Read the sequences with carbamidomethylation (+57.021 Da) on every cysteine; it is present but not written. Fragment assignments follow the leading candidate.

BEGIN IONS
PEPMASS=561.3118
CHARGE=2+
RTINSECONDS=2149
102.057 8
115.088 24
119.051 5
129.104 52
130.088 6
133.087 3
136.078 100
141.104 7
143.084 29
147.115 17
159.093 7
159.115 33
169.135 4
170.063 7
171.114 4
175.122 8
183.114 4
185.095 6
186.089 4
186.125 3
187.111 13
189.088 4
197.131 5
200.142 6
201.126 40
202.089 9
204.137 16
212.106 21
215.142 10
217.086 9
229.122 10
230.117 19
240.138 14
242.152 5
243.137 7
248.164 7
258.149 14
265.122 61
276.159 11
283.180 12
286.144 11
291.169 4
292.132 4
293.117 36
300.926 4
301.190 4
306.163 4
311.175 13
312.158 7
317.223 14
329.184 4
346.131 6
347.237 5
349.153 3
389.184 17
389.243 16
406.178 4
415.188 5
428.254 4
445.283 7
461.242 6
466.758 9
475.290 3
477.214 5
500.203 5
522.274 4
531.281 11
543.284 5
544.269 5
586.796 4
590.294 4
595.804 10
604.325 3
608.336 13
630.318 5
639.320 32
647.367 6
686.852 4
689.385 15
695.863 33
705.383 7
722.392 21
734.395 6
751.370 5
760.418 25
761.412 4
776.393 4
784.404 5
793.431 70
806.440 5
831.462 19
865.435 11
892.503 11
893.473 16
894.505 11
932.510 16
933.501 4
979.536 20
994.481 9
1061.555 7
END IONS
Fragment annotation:
m/z 115.088: a2
m/z 129.104: y1-18
m/z 130.088: y1-17
m/z 136.078: imm. Y
m/z 143.084: b2
m/z 147.115: y1
m/z 186.125: y2-18
m/z 187.111: y2-17
m/z 204.137: y2
m/z 212.106: b3-18
m/z 230.117: b3
m/z 240.138: internal ASV-18
m/z 258.149: internal ASV
m/z 301.190: a4
m/z 311.175: b4-18
m/z 317.223: y3
m/z 329.184: b4
m/z 349.153: internal ANY
m/z 406.178: internal NYQ
m/z 428.254: y4-17
m/z 445.283: y4
m/z 477.214: internal ANYQ
m/z 722.392: y6
m/z 793.431: y7
m/z 892.503: y8
m/z 979.536: y9
Assignment: AASVANYQLGK
Confidence: 99%
Modified residues: none
Chemical formula: C49H80N14O16
Order not shown by the fragments: N6-Y7
Looks chimeric with: YELSEETAAKPASMR, 3+, precursor 561.61. Ions: y1 175.122, b2 293.117, y2 306.163, y6 689.385, y8 831.462, y9 932.510, y10 1061.555

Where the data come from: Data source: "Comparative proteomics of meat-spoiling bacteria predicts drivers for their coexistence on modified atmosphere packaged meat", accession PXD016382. Conditions of this sample: material: bacterial cells; medium: meat simulation medium; time: exponential growth phase. The peptides come from proteins digested with trypsin. For these measurements the instrument was Q Exactive HF-X and fragmentation was done by HCD.